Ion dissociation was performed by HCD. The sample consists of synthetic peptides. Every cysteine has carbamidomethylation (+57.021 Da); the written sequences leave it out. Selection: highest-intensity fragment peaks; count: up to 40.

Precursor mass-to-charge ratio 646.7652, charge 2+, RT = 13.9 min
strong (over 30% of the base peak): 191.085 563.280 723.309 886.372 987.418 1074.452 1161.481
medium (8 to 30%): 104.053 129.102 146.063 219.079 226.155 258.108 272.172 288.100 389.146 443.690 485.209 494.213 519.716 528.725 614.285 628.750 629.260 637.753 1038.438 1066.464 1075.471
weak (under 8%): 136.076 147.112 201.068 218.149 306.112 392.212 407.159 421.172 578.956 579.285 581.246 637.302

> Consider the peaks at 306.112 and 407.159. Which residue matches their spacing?
They sit 101.047 apart, and that matches threonine (T) (residue mass 101.048).

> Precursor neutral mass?
1291.516 Da [(m/z − 1.00728) × 2].

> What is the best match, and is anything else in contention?
MSSTYCGNSSAK, firm

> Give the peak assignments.
| m/z | ion |
|---|---|
| 723.31 | y7 |
| 886.37 | y8 |
| 1074.45 | y10 |
| 1161.48 | y11 |
| 987.42 | y9 |
| 563.28 | y6 |
| 191.09 | a2 |
| 219.08 | b2 |
| 288.10 | b3-H2O |
| 104.05 | immonium M |
| 637.75 | parent-H2O^2 |
| 443.69 | y8^2 |
| 528.73 | y10-H2O^2 |
| 389.15 | b4-H2O |
| 485.21 | y9-H2O^2 |
| 129.10 | y1-H2O |
| 494.21 | y9^2 |
| 218.15 | y2 |
| 392.21 | y4 |
| 306.11 | b3 |
| 581.25 | y11^2 |
| 407.16 | b4 |
| 201.07 | b2-H2O |
| 147.11 | y1 |
| 136.08 | immonium Y |

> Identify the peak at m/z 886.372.
Ion y8 is the peak at m/z 886.372: the last 8 residues (YCGNSSAK), charge 1+.

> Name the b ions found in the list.
b2, b3 and b4.

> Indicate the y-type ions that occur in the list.
y1, y2, y4, y6, y7, y8, y9, y10 and y11.

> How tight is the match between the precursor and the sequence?
The computed m/z is 646.7659; the error is therefore -1.1 ppm.